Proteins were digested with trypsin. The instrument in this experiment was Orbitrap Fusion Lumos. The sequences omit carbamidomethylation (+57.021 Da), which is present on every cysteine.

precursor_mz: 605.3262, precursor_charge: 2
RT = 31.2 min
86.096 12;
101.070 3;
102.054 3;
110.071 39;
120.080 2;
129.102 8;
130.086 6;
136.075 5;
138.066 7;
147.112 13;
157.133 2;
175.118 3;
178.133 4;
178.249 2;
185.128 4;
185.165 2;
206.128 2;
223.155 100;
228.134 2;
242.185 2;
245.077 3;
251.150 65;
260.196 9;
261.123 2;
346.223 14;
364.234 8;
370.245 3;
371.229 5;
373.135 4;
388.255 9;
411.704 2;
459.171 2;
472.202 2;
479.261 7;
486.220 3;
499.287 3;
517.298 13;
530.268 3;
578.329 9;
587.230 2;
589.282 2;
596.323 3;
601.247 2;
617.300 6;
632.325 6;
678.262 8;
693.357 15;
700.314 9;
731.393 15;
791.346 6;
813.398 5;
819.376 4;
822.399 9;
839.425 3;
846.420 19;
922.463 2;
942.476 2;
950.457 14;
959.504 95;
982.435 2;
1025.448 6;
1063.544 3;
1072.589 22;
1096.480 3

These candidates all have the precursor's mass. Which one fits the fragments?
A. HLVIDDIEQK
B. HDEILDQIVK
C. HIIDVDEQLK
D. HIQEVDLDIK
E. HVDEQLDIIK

Option: C; peptide: HIIDVDEQLK. Ion matches (b and y): 9 for A, 3 for B, 18 for C, 7 for D and 5 for E.

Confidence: 0.99
Peak labels:
- 86.096: immonium L/I
- 101.070: immonium Q
- 102.054: immonium E
- 110.071: immonium H
- 129.102: y1-H2O
- 130.086: y1-NH3
- 147.112: y1
- 223.155: a2
- 242.185: y2-H2O
- 245.077: int. DE
- 251.150: b2
- 260.196: y2
- 346.223: b3-H2O
- 364.234: b3
- 370.245: y3-H2O
- 371.229: y3-NH3
- 373.135: int. DEQ
- 388.255: y3
- 411.704: b7 2+
- 459.171: int. DVDE
- 472.202: int. VDEQ
- 479.261: b4
- 486.220: int. DEQL
- 499.287: y4-H2O
- 517.298: y4
- 578.329: b5
- 596.323: prec-H2O 2+
- 632.325: y5
- 693.357: b6
- 731.393: y6
- 822.399: b7
- 846.420: y7
- 922.463: a8
- 942.476: y8-NH3
- 950.457: b8
- 959.504: y8
- 1063.544: b9
- 1072.589: y9
Likely also present: IASFICNNDR/2 at m/z 605.29, with y1 175.118, b2 185.128, y5 678.262, y6 791.346, y8 1025.448, y9 1096.480